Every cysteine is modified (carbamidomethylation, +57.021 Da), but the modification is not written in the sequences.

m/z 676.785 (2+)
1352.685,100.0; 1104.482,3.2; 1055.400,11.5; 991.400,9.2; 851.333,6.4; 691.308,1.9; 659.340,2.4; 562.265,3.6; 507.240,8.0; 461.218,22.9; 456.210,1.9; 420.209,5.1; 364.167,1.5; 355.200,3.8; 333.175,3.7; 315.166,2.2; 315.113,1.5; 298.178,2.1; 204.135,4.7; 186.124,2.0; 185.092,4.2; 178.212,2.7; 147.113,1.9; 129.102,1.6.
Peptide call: (ac)-AALGM(ox)CETPGCK (60%); else (ac)-AAIGM(ox)CETPGCK (40%)
Neutral mass: 1351.555 Da
Labelled peaks (top candidate): 461.218 y4 | 1055.400 y9 | 991.400 y9-CH4SO | 851.333 y7 | 185.092 b2 | 355.200 b4 | 562.265 y5 | 1104.482 y10-CH4SO | 298.178 b3 | 147.113 y1 | 691.308 y6 | 129.102 y1-H2O | 315.113 internal PGC | 364.167 y3

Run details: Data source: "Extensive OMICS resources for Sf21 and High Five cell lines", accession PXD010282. Species in the dataset: Spodoptera frugiperda and Trichoplusia ni. Conditions of this sample: strain: High Five; material: cells; extract: tryptic peptides, high pH reversed-phase prefractionated; method: MaxQuant Andromeda peak list, HCD FTMS. Proteins were cut into peptides with trypsin. Note that fragments of known charge are reported as if singly charged.